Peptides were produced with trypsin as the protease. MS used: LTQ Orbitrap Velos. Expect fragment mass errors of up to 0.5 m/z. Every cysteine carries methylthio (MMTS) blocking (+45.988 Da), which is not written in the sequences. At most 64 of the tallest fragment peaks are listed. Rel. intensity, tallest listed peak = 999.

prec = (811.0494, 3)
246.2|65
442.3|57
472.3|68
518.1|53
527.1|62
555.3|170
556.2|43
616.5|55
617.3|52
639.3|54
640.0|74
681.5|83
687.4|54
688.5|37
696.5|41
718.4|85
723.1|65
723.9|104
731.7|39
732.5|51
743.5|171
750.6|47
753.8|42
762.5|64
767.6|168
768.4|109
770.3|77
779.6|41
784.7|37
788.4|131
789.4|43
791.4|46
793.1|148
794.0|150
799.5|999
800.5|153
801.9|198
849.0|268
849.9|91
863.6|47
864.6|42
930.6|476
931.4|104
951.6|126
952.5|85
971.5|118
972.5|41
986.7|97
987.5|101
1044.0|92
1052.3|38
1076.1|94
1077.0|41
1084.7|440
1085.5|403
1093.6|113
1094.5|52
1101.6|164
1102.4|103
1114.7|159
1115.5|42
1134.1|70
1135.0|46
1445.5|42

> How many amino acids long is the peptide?
Residues: 20.

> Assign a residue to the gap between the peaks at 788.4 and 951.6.
The spacing comes out at 163.2. That corresponds to tyrosine (Y), residue mass 163.1.

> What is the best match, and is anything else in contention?
1) QTDNLYYSHQETYTSKPEVK (0.99)

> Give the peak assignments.
246.2 -> y2; 472.3 -> y4; 527.1 -> y9²⁺; 555.3 -> b5-NH3; 556.2 -> b5-NH3 13C; 681.5 -> b11-H2O²⁺; 687.4 -> y6; 696.5 -> y17³⁺; 718.4 -> b6-NH3; 723.9 -> y12²⁺; 767.6 -> y13²⁺; 788.4 -> y7; 789.4 -> y7 13C; 849.0 -> y14²⁺; 930.6 -> y15²⁺; 951.6 -> y8; 952.5 -> y8 13C; 971.5 -> b16-H2O²⁺; 1044.0 -> y17²⁺; 1084.7 -> b18-H2O²⁺; 1093.6 -> b18²⁺; 1101.6 -> y18²⁺; 1134.1 -> b19-H2O²⁺

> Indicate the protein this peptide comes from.
Chitinase-like protein (A0A8K1P6M2), residues 1940 to 1959.

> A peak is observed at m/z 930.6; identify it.
m/z 930.6 is y15²⁺: the last 15 residues (YYSHQETYTSKPEVK), charge 2+.